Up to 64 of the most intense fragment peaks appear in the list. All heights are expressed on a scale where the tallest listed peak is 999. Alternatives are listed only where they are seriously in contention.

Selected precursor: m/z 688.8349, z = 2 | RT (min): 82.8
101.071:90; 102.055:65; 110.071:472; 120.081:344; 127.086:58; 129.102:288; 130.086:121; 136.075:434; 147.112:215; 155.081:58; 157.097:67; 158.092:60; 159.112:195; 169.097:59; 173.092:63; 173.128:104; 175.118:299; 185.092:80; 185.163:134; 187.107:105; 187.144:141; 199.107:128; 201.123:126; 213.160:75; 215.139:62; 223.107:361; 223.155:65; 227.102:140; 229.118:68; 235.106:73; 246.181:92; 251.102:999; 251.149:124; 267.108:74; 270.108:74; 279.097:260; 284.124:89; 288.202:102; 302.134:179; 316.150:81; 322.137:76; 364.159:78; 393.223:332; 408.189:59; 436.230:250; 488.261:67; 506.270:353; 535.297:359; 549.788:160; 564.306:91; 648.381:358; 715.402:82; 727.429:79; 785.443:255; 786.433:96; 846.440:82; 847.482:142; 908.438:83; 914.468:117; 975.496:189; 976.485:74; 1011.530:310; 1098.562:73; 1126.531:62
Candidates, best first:
1) DYSPEHLVFNR	secure, 99%
Modified residues: none
Formula: C62H89N17O19
Mass error: +2.3 ppm
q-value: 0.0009
Precursor neutral mass: 1375.655 Da
Order not shown by the fragments: D1-Y2, P4-E5, F9-N10
Assigned peaks: 102.06 (Imm-E), 110.07 (Imm-H), 120.08 (Imm-F), 136.08 (Imm-Y), 157.10 (SP-CO internal), 158.09 (y1-NH3), 175.12 (y1), 185.09 (SP internal), 185.16 (LV-CO internal), 199.11 (PE-CO internal), 213.16 (LV internal), 223.16 (HL-CO internal), 227.10 (PE internal), 251.10 (a2), 251.15 (HL internal), 267.11 (EH internal), 279.10 (b2), 364.16 (PEH internal), 393.22 (y6++), 436.23 (y3), 506.27 (y8++), 535.30 (y4), 549.79 (y9++), 648.38 (y5), 785.44 (y6), 1011.53 (y8), 1098.56 (y9)

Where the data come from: Enzyme used for proteolysis: trypsin. The instrument in this experiment was Q Exactive; ions were fragmented by HCD.